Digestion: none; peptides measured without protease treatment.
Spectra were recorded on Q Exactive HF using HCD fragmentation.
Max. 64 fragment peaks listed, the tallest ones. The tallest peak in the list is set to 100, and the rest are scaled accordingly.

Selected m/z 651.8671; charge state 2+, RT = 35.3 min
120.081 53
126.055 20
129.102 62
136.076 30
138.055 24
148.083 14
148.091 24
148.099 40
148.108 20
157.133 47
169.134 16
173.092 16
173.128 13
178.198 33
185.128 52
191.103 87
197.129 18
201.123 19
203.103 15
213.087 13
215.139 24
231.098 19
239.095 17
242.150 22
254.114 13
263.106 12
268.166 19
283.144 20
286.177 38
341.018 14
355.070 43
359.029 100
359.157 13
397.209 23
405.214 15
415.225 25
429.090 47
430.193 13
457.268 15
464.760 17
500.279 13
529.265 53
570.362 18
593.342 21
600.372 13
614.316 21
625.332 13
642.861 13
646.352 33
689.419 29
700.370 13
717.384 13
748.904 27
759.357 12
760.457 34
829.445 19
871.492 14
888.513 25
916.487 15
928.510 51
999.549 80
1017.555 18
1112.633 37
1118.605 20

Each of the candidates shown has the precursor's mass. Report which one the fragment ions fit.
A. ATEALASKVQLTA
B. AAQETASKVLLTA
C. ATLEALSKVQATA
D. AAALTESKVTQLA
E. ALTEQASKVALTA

Pick E, ALTEQASKVALTA. Matched fragment ions of the b and y series: 6 for A, 4 for B, 8 for C, 1 for D and 15 for E.

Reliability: 0.99
Annotation: 157.133 -> a2, 173.092 -> y2-H2O, 185.128 -> b2, 191.103 -> y2, 197.129 -> internal LT-H2O, 203.103 -> internal TE-CO, 213.087 -> internal TE-H2O, 215.139 -> internal LT, 231.098 -> internal TE, 268.166 -> b3-H2O, 286.177 -> b3, 359.157 -> internal TEQ, 397.209 -> b4-H2O, 430.193 -> internal TEQA, 464.760 -> b9^2+, 500.279 -> b10^2+, 614.316 -> b6, 642.861 -> precursor-H2O^2+, 689.419 -> y7, 760.457 -> y8, 829.445 -> b8, 871.492 -> y9-NH3, 888.513 -> y9, 928.510 -> b9, 999.549 -> b10, 1017.555 -> y10, 1112.633 -> b11, 1118.605 -> y11